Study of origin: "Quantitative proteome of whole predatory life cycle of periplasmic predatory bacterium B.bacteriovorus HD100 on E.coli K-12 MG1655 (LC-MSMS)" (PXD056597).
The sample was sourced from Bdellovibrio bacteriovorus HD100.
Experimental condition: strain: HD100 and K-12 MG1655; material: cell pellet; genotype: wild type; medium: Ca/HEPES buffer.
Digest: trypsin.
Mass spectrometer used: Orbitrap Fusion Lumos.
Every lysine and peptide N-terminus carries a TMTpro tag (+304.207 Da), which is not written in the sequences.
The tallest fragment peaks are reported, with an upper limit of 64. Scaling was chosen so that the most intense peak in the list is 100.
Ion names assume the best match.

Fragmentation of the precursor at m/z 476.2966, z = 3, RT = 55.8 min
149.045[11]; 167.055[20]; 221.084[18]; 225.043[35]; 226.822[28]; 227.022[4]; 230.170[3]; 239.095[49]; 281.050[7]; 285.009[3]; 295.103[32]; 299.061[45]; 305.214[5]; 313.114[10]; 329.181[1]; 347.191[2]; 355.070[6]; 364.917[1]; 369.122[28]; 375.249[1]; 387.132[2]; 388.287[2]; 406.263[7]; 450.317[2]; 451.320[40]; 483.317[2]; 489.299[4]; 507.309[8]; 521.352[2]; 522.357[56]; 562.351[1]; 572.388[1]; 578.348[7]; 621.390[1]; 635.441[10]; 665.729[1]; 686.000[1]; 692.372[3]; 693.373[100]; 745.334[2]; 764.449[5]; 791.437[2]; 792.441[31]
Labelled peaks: 451.320 y(1); 522.357 y(2); 635.441 y(3); 406.263 b(1); 507.309 b(2); 578.348 b(3); 693.373 b(4); 792.441 b(5); 489.299 b(2)-H2O; 764.449 a(5); 305.214 intact tag
Rank 1: TTADVLAK 0.99
Mods: only the fixed ones; Error: -0.6 ppm; Share of listed intensity explained: 45%; Cleavages seen: 7 of 7; From protein: Uncharacterized protein (Bd1668, Q6MMG3); Organism: Bdellovibrio bacteriovorus; Neutral mass: 1425.868 Da; Order taken from the database: none